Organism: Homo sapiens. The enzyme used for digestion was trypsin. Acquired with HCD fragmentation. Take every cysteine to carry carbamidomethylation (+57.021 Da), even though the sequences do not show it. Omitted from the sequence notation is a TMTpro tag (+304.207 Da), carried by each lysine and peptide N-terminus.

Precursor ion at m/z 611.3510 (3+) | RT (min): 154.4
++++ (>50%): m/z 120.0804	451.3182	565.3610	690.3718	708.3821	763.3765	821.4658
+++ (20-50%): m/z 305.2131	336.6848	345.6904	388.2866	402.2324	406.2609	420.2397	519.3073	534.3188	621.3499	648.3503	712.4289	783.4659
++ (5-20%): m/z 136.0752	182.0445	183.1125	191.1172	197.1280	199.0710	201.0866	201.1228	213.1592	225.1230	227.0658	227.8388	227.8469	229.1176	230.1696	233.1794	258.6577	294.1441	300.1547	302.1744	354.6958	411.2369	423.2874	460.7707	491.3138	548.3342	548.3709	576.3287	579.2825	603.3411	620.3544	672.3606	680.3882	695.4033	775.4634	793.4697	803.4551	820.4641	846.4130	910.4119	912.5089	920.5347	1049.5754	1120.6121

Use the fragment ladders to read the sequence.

A precursor at m/z 611.3510 with charge 3+ means a neutral mass of 1831.031 Da.

In the y series, reading runs from the C-terminus and begins at water plus a proton (19.018):
y1 451.3182: +432.3004 = K(+304.21)
y2 565.3610: +114.0428 = N
y3 712.4289: +147.0679 = F
y4 783.4659: +71.0370 = A
y5 912.5089: +129.0430 = E
From the final y ion to the whole peptide (MH+): 919.53 = an unread stretch

b series, N-terminal residue first, counted from a proton (1.007):
b1 406.2609: +405.2536 = T with the terminal +304.21
b2 534.3188: +128.0579 = Q
b3 621.3499: +87.0311 = S
b4 708.3821: +87.0322 = S
b5 821.4658: +113.0837 = L/I
b6 920.5347: +99.0689 = V
b7 1049.5754: +129.0407 = E
b8 1120.6121: +71.0367 = A
Interval from the last b ion to the full peptide (MH+ less H2O): 693.42 = an unread stretch

Match = TQSSLVEAFNK, mass (calc.) = 1831.034 Da. The masses do not tell L from I, so that choice is not read from the ladders.

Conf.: almost certain, 99%
Fragment annotation:
- imm. F, 120.08
- int. SL-H2O, 183.11
- int. EA, 201.09
- int. SL, 201.12
- int. LV, 213.16
- int. VE, 229.12
- int. VEA, 300.15
- cleaved tag, 305.21
- b1+, 406.26
- y1+, 451.32
- b2+, 534.32
- y2-NH3+, 548.33
- y2+, 565.36
- b3-H2O+, 603.34
- b3+, 621.35
- a4+, 680.39
- b4-H2O+, 690.37
- y3-NH3+, 695.40
- b4+, 708.38
- y3+, 712.43
- y4+, 783.47
- a5+, 793.47
- b5-H2O+, 803.46
- b5+, 821.47
- y5+, 912.51
- b6+, 920.53
- b7+, 1049.58
- b8+, 1120.61